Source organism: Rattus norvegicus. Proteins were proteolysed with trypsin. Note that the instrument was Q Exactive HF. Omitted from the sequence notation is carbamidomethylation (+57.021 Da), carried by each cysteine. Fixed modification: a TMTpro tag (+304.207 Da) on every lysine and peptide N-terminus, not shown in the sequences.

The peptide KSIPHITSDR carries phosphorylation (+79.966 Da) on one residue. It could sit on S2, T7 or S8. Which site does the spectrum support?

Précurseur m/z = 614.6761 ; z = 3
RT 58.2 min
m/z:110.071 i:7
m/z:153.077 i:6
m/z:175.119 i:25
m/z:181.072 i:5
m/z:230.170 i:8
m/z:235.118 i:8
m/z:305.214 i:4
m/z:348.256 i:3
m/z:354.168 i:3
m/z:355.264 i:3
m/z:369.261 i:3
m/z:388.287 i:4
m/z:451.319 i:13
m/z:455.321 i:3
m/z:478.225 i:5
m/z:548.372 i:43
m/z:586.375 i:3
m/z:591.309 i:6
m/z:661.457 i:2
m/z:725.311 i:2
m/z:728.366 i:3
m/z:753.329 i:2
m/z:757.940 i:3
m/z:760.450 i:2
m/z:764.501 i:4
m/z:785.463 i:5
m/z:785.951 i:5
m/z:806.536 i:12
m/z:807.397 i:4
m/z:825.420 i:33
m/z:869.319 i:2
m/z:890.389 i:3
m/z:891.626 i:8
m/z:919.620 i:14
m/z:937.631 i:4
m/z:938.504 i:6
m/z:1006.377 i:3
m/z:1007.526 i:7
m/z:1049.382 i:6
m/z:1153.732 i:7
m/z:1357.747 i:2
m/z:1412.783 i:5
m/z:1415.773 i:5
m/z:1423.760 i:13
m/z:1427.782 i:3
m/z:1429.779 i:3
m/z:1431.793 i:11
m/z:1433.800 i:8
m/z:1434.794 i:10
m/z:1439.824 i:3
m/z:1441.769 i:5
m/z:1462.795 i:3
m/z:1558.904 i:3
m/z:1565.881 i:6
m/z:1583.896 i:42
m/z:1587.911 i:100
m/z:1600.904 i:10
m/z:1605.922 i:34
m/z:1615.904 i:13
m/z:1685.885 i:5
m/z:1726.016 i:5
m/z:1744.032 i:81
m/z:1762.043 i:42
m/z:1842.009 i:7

Looking at y5 at 591.309, y7 at 825.420 and y8 at 938.504, the match is with S2, not with T7. The signal assigned to y5 at 591.309, y7 at 825.420 and y8 at 938.504 is compatible with S2 and not with S8. Result: site S2, KS[Phospho]IPHITSDR.

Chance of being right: 99%
Peak labels:
ion	m/z
imm(H)	110.071
y1	175.119
cleaved tag	305.214
b1^2	369.261
y4	478.225
y5	591.309
y6	728.366
b9-98^2	785.463
b2-98	806.536
y7	825.420
b3-98	919.620
y8	938.504
y9-98	1007.526
b5-98	1153.732
precursor	1842.009